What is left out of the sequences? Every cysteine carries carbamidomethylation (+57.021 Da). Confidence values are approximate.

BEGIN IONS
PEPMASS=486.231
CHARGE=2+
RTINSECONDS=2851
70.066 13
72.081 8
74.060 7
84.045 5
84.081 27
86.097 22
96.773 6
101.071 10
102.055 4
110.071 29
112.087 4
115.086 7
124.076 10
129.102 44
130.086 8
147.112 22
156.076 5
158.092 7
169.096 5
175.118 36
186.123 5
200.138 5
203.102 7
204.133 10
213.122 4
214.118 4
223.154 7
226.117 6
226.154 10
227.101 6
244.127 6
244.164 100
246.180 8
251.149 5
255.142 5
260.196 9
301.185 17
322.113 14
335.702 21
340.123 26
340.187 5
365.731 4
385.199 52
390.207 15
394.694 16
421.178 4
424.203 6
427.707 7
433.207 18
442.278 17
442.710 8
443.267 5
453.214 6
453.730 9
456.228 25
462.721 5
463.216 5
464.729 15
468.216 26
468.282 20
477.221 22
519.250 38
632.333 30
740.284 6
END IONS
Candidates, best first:
1. SDHIEAGSR (confidence 99%)
Mods: none | Calculated mass: 970.4468 Da | Cleavages seen: 6 of 8 | Residues whose order the peaks leave open: A6-S8
Assigned peaks: 84.045 = immonium E-H2O, 86.097 = immonium L/I, 102.055 = immonium E, 110.071 = immonium H, 112.087 = immonium R-NH3, 158.092 = y1-NH3, 175.118 = y1, 322.113 = b3-H2O, 340.123 = b3, 385.199 = y7²⁺, 390.207 = y4, 442.710 = y8²⁺, 477.221 = precursor-H2O²⁺, 519.250 = y5, 632.333 = y6

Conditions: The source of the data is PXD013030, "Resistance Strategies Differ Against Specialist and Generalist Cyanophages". Recorded for this sample: organism: Synechococcus; treatment: cyanophage infection. The proteins were cleaved with trypsin. The measurements used Q Exactive as the mass spectrometer and HCD for fragmentation.